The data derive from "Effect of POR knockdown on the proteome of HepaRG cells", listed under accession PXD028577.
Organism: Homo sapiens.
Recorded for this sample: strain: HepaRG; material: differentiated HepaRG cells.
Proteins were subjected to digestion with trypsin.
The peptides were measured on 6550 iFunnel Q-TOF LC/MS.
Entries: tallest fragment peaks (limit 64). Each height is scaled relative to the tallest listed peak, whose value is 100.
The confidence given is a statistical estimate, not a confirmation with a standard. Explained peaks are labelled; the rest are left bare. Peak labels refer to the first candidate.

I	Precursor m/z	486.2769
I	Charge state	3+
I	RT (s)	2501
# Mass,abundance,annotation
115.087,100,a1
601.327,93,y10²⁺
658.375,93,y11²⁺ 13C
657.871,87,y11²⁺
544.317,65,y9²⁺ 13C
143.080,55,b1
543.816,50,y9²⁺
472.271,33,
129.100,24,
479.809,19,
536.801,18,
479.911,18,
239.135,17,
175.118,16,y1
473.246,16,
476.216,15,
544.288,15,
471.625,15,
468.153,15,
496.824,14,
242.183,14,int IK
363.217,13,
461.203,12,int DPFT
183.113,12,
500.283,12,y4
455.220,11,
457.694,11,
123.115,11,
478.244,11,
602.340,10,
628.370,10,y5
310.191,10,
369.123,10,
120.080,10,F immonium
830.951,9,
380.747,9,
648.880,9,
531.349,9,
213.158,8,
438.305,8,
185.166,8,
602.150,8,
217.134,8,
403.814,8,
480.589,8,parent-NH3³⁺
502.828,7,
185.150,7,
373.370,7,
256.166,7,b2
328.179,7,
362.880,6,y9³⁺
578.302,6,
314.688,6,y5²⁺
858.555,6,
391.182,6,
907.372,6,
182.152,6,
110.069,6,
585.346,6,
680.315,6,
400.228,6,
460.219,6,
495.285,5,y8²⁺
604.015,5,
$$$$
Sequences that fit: {"[Carbamyl]-VLDPFTIKPLDR": 0.75}
Measured neutral mass: 1455.809 Da